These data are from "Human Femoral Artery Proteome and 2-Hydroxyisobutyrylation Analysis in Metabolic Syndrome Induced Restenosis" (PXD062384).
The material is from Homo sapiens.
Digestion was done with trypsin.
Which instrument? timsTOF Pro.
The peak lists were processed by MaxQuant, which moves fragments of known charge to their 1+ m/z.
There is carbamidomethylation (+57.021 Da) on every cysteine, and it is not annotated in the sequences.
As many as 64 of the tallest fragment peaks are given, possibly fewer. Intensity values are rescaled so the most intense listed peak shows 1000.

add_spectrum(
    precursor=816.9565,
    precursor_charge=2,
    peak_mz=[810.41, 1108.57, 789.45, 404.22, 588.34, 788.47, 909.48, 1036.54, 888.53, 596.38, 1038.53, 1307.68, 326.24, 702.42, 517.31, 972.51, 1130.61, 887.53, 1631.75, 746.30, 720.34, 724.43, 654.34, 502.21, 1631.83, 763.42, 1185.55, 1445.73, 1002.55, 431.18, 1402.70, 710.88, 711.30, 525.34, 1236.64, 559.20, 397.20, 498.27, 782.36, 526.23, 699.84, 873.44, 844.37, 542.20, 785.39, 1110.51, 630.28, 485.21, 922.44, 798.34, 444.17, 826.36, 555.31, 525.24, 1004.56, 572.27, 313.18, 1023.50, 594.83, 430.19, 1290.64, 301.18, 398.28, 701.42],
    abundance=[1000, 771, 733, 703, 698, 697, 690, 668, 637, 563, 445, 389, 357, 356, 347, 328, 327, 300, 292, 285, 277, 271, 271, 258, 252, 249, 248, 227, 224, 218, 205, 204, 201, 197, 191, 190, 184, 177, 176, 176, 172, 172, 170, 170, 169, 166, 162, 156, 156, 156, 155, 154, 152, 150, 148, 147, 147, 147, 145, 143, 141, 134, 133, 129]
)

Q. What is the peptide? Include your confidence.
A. LVIAQAQVSNTGLYR
Match confidence: firm, 99%

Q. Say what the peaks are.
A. y7 = 810.41, y8 +V = 909.48, y10 +AQ = 1108.57, y11 +Q = 1236.64, y12 +A = 1307.68, y12^2 = 654.34, y13^2 +I = 710.88, b3 +LVI = 326.24, b5 +AQ = 525.34, b6 +A = 596.38, b7 +Q = 724.43, y12-17 = 1290.64

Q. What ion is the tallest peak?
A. m/z 810.41, ion y7, the last 7 residues (SNTGLYR), charge 1+.